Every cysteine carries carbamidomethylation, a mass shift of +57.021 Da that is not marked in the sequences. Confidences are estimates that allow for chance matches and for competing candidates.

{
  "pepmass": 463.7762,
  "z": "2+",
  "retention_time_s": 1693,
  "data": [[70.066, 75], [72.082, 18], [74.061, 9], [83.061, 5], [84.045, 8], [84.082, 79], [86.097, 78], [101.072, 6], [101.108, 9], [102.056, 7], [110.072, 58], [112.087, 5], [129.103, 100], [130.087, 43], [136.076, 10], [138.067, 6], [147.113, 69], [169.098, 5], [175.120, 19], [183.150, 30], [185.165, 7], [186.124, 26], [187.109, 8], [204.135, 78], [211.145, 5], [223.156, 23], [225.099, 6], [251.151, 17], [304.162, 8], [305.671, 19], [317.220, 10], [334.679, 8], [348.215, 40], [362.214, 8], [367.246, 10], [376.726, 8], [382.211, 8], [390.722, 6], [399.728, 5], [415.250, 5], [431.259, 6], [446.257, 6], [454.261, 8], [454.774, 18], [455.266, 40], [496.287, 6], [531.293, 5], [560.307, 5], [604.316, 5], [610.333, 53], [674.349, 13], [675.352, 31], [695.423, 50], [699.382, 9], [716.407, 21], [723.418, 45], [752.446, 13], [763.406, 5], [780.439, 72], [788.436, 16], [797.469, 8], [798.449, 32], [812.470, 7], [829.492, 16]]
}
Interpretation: PIRENLGK (99%)
Bonds covered: 7 of 7 | Protein match: Receptor-interacting serine/threonine-protein kinase 1 (RIPK1, Q13546) | Residues: 589-596 | Termini: one end was not made by the enzyme | Order not fixed by the main ion series: none
Matched peaks:
- immonium P, 70.066
- immonium E-H2O, 84.045
- immonium K-NH3, 84.082
- immonium L/I, 86.097
- immonium K, 101.108
- immonium E, 102.056
- immonium R-NH3, 112.087
- y1-H2O, 129.103
- y1-NH3, 130.087
- y1, 147.113
- a2, 183.150
- y2-H2O, 186.124
- y2-NH3, 187.109
- y2, 204.135
- b2, 211.145
- b5²⁺, 305.671
- y3, 317.220
- b6²⁺, 362.214
- b3, 367.246
- b7-NH3²⁺, 382.211
- b7²⁺, 390.722
- y7²⁺, 415.250
- y4, 431.259
- parent-H2O²⁺, 454.774
- parent-NH3²⁺, 455.266
- b4, 496.287
- y5, 560.307
- b5, 610.333
- a6, 695.423
- y6-NH3, 699.382
- y6, 716.407
- b6, 723.418
- a7, 752.446
- b7-NH3, 763.406
- b7, 780.439
- y7-NH3, 812.470
- y7, 829.492

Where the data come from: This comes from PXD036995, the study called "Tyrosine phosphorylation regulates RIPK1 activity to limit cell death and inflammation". The origin of the sample is Homo sapiens. Sample conditions: strain: HEK293T; material: cells; genotype: overexpression of Flag-tagged human RIPK1; treatment: anti-Flag pull-down of Flag-RIPK1; extract: anti-Flag immunoprecipitate, in-gel tryptic digest. Peptides were produced with trypsin as the protease. The instrument was Orbitrap Fusion, and the fragmentation method was HCD.